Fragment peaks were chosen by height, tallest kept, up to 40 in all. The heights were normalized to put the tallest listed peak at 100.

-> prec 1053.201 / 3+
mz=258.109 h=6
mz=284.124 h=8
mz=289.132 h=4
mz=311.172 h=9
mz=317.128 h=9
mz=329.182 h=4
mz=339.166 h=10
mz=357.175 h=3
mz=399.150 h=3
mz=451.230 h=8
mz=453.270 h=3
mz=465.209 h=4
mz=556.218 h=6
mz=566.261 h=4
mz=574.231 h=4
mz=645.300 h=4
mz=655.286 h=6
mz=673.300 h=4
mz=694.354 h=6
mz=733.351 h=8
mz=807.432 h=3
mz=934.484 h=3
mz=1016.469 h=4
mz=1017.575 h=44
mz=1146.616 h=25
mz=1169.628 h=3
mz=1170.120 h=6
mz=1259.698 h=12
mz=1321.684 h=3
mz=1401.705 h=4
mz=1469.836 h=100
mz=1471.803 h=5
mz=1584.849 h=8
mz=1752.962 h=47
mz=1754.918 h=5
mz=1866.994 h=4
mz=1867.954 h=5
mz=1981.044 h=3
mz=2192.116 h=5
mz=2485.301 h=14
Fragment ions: 451.230 (y3); 566.261 (y4); 694.354 (y5); 807.432 (y6); 1017.575 (y8); 1146.616 (y9); 1259.698 (y10); 1469.836 (y12); 1584.849 (y13); 1752.962 (y15); 1867.954 (y16); 934.484 (y16^2); 1981.044 (y17); 1169.628 (y21^2); 2485.301 (y22); 258.109 (b3); 357.175 (b4); 574.231 (b6); 673.300 (b7); 2192.116 (y19-H2O); 339.166 (b4-H2O); 556.218 (b6-H2O); 655.286 (b7-H2O); 329.182 (a4); 645.300 (a7); 284.124 (internal DPA); 317.128 (internal GVC[Carbamidomethyl]); 399.150 (internal DPAD); 453.270 (internal PLIE)
Hits:
#1 EAGVC[Carbamidomethyl]GVFGAQTLDPADPLIEPLIKDFER	near certain, 99%
Modifications: carbamidomethylation on C5
Molecular formula: C141H221N35O45S
Cleavages seen: 17 of 28
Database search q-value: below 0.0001
Taxon: Sordaria macrospora
Precursor neutral mass: 3156.581 Da
Order taken from the database: E1-G3, C5-G6, G9-T12, P15-A16, P18-L19, P22-L23, F27-R29

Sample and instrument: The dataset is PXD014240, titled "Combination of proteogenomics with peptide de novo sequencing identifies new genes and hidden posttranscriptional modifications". The sample analysed here came from Sordaria macrospora. Sample details: strain: R19027 (wild type); genotype: wild type; genome: PRJNA391581; material: mycelium; time: 7 days; medium: BMM liquid medium; method: trypsin digestion, pH 8. Digestion was done with trypsin.